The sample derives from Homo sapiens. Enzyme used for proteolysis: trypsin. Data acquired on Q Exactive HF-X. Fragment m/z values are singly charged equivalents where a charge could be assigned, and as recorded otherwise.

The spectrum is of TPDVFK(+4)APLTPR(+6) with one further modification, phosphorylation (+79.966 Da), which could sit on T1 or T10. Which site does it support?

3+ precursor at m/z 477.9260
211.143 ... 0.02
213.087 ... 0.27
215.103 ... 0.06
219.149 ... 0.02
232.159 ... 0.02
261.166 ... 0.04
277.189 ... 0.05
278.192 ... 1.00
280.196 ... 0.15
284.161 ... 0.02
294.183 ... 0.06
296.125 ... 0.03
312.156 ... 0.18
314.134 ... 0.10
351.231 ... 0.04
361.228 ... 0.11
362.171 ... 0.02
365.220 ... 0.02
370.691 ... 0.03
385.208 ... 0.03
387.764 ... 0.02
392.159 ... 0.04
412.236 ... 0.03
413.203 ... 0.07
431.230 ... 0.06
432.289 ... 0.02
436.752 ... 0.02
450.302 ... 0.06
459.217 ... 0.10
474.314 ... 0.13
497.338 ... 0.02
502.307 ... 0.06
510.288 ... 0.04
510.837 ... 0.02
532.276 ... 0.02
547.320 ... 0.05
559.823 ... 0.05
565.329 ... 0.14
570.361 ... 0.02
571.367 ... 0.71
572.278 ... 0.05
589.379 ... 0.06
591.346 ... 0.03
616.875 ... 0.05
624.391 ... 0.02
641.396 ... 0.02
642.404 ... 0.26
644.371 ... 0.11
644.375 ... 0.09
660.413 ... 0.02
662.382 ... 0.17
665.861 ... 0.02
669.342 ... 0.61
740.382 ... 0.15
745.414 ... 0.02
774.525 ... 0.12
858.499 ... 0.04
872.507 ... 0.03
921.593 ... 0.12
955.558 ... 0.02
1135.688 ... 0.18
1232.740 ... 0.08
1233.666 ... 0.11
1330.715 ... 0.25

With the modification on T10 there is a fit to y5 at 669.342, y6 at 740.382 and y11 at 1330.715; with it on T1 there is not. The site is T10: TPDVFK(+4)APLT(ph)PR(+6).

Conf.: 0.99
Marked peaks:
ion	m/z
internal PL	211.143
internal PD	213.087
internal DV	215.103
y2-NH3	261.166
y2	278.192
internal FK(+4)	280.196
b3-H2O	296.125
internal PDV	312.156
b3	314.134
internal FK(+4)A	351.231
y3-H3PO4	361.228
internal DVF	362.171
y6 2+	370.691
a4	385.208
y7-H3PO4 2+	387.764
internal PLT(ph)	392.159
b4	413.203
y7 2+	436.752
internal VFK(+4)A	450.302
internal PDVF	459.217
y4-H3PO4	474.314
y8 2+	510.288
y9-H3PO4 2+	510.837
y9 2+	559.823
y5-H3PO4	571.367
internal PDVFK(+4)	591.346
y11-H3PO4 2+	616.875
y6-H3PO4	642.404
internal PDVFK(+4)A	662.382
y11 2+	665.861
y5	669.342
y6	740.382
b7-H2O	745.414
y7-H3PO4	774.525
y7	872.507
y8-H3PO4	921.593
b9-H2O	955.558
y10-H3PO4	1135.688
y11-H3PO4	1232.740
y10	1233.666
y11	1330.715